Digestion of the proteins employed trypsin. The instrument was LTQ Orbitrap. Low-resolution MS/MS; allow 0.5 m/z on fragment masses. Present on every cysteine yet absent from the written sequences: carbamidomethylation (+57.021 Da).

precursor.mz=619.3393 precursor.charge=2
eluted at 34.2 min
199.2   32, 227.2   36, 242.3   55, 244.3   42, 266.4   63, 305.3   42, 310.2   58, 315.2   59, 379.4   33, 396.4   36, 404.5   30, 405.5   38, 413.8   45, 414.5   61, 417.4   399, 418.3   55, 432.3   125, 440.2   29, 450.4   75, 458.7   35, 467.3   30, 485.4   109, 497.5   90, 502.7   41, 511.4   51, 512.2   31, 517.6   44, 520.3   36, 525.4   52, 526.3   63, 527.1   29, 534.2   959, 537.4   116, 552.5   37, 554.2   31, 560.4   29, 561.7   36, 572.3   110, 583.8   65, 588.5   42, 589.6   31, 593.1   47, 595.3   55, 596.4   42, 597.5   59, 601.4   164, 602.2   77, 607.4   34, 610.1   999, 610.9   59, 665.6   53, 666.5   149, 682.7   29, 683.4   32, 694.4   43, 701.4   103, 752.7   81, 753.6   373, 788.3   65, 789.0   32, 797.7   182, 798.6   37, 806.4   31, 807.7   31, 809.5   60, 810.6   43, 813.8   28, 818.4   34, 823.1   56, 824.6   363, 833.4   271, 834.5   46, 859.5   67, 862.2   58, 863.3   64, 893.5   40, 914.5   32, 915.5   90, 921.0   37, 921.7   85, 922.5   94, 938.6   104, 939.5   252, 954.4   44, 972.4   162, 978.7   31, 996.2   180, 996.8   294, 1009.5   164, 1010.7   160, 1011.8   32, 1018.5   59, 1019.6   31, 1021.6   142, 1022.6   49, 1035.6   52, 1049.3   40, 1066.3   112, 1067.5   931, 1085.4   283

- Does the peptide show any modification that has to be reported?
  Yes, as follows: a heavy SILAC label on K13.

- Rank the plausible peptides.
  {"AVAGDASESALLK(+6.02)": "confident, 99%"}

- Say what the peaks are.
  y2	266.4
y3	379.4
y4	450.4
y5	537.4
y6	666.5
y7	753.6
y8	824.6
y9	939.5
y10	996.8
y11	1067.5
y11++	534.2
b3	242.3
b6	485.4
b7	572.3
b8	701.4
b9	788.3
b10	859.5
b11	972.4
b12	1085.4
y4-H2O	432.3
y9-NH3	922.5
y10-H2O	978.7
b5-H2O	396.4
b6-H2O	467.3
b8-H2O	683.4
precursor-H2O++	610.1

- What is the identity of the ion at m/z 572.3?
  The ion b7 accounts for m/z 572.3: the first 7 residues (AVAGDAS), charge 1+.

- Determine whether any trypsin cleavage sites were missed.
  There are none.

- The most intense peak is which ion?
  m/z 610.1 is assigned as precursor-H2O++, that is, the whole peptide after loss of water.